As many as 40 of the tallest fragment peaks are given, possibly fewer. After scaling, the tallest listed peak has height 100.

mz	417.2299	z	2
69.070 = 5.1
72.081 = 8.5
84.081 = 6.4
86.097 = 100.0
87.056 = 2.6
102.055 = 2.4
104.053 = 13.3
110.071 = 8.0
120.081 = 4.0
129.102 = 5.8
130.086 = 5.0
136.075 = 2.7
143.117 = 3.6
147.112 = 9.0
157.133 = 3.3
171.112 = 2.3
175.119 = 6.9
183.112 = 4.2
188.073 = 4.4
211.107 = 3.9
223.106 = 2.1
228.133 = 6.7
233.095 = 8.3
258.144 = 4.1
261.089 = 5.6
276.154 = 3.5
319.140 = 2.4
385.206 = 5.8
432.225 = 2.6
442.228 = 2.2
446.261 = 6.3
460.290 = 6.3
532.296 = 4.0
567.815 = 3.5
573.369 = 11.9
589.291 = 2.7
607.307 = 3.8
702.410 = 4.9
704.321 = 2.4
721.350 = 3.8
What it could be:
1) MELAKNK 35%
2) MELTLAR 25%
The evidence is split between these peptides.
Neutral mass: 832.445 Da
Fragment ions for the first candidate:
* 147.112 = y(1) +K
* 460.290 = y(4) +AKN
* 573.369 = y(5) +L
* 702.410 = y(6) +E
* 261.089 = b(2) +ME
* 129.102 = y(1)-H2O
* 130.086 = y(1)-NH3
* 233.095 = a(2)
* 84.081 = K-NH3 immonium
* 86.097 = L/I immonium
* 87.056 = N immonium
* 102.055 = E immonium
* 104.053 = M immonium

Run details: The sample was obtained from Saccharomyces cerevisiae. Experimental condition: material: whole cell lysate, affinity pulldown eluate; medium: YPD; time: mid-exponential phase. Protease for the digest: trypsin. Note that the instrument was Q Exactive.